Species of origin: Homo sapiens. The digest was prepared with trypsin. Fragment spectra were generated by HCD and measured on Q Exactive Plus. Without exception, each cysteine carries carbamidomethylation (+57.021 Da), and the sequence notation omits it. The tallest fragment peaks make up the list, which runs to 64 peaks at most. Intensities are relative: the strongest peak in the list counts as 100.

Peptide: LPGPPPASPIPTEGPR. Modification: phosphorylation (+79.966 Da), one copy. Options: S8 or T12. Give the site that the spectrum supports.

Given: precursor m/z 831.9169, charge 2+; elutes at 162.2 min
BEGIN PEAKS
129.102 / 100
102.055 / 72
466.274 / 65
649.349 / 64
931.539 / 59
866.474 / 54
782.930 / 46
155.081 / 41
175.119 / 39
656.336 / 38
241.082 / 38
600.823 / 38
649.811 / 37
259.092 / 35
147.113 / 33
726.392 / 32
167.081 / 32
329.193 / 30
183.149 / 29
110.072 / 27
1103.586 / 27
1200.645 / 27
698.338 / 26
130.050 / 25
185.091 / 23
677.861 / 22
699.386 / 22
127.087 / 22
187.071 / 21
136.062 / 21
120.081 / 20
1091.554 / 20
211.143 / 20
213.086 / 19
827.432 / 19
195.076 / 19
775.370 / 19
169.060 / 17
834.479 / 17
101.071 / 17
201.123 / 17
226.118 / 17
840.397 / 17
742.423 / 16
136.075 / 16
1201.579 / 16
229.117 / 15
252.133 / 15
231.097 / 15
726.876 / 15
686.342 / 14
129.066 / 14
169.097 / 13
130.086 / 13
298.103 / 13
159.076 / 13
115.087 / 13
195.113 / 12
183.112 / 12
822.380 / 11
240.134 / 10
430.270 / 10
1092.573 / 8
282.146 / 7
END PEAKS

LPGPPPAS[Phospho]PIPTEGPR, modified at S8. Evidence: y(6) at 656.336 and y(8) at 866.474. Fits S8. Does not fit T12.

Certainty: 0.99
Ion assignments: 102.055 -> immonium E | 175.119 -> y(1) | 183.149 -> a(2) | 211.143 -> b(2) | 252.133 -> PGP internal | 329.193 -> y(3) | 600.823 -> y(12)-98^2+ | 649.349 -> y(13)-98^2+ | 649.811 -> y(12)^2+ | 656.336 -> y(6) | 677.861 -> y(14)-98^2+ | 698.338 -> y(13)^2+ | 699.386 -> b(8)-98 | 726.392 -> y(15)-98^2+ | 775.370 -> y(15)^2+ | 782.930 -> parent-98^2+ | 866.474 -> y(8) | 1103.586 -> y(11)-98 | 1200.645 -> y(12)-98